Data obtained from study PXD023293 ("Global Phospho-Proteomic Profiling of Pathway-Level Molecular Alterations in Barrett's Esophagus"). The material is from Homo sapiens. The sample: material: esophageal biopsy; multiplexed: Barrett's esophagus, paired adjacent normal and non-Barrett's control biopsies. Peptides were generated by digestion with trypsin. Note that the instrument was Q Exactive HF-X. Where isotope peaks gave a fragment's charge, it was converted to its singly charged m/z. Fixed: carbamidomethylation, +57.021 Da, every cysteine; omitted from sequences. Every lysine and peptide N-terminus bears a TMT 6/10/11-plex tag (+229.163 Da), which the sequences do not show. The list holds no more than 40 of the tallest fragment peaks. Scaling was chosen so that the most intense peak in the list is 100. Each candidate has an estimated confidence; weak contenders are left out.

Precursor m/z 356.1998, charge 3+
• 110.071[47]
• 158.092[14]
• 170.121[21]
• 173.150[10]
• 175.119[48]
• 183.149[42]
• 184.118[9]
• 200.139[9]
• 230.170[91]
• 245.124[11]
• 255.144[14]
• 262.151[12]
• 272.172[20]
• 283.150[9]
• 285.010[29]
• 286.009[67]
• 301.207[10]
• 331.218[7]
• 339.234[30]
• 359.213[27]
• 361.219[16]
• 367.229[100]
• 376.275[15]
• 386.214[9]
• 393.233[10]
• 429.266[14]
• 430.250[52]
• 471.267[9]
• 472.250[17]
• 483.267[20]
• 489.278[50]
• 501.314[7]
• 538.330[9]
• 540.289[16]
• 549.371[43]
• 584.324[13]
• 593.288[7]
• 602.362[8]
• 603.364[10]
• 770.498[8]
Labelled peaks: {"y_1 +R": 175.119, "y_2 +P": 272.172, "y_3 +N": 386.214, "y_4 +P": 483.267, "y_5 +G": 540.289, "b_1 +E": 359.213, "b_2 +A": 430.250, "b_4 +PG": 584.324, "y_1-NH3": 158.092, "y_2-NH3": 255.144, "a_1": 331.218, "cleaved tag": 230.170}
Peptide call: EAPGPNPR
Assignment confidence: confident, 99%
Modified residues: only the fixed ones; Formula: C43[13C]4H76N13[15N]O14; Calculated monoisotopic mass: 1065.5770 Da; Mass error: +0.5 ppm; Explained intensity: 34%; Bonds covered: 7 of 7; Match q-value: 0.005; Source protein: MTOR-associated protein MEAK7 (MEAK7, Q6P9B6); Residues: 154-161